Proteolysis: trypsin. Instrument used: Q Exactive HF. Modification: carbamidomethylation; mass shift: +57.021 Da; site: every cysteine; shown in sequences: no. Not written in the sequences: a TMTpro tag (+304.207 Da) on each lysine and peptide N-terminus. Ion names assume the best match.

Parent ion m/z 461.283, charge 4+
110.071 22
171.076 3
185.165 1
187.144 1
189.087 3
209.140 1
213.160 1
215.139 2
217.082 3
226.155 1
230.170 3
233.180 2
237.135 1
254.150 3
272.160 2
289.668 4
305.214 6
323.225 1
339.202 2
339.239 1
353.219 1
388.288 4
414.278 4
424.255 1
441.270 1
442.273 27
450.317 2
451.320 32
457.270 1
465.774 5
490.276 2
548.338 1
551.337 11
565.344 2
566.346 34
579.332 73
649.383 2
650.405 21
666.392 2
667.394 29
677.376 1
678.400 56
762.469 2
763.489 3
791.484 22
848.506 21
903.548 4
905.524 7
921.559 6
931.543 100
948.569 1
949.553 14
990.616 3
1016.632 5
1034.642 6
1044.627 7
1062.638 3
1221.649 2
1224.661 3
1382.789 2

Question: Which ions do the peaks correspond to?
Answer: 451.32 is y(1) +K; 566.35 is y(2) +D; 667.39 is y(3) +T; 442.27 is b(1) +H; 579.33 is b(2) +H; 678.40 is b(3) +V; 791.48 is b(4) +L; 848.51 is b(5) +G; 949.55 is b(6) +T; 1062.64 is b(7) +I; 548.34 is y(2)-H2O; 649.38 is y(3)-H2O; 762.47 is y(4)-H2O; 931.54 is b(6)-H2O; 1044.63 is b(7)-H2O; 414.28 is a(1); 551.34 is a(2); 650.41 is a(3); 763.49 is a(4); 1034.64 is a(7); 921.56 is parent++; 185.17 is int(VL-CO); 187.14 is int(TI-CO); 189.09 is int(TD-CO); 209.14 is int(HV-CO); 213.16 is int(VL); 215.14 is int(TI); 217.08 is int(TD); 237.14 is int(HV); 254.15 is int(LGT-H2O); 272.16 is int(LGT); 110.07 is immonium H; 305.21 is intact tag

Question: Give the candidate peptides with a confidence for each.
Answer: HHVLGTIITDK
Probability: 99%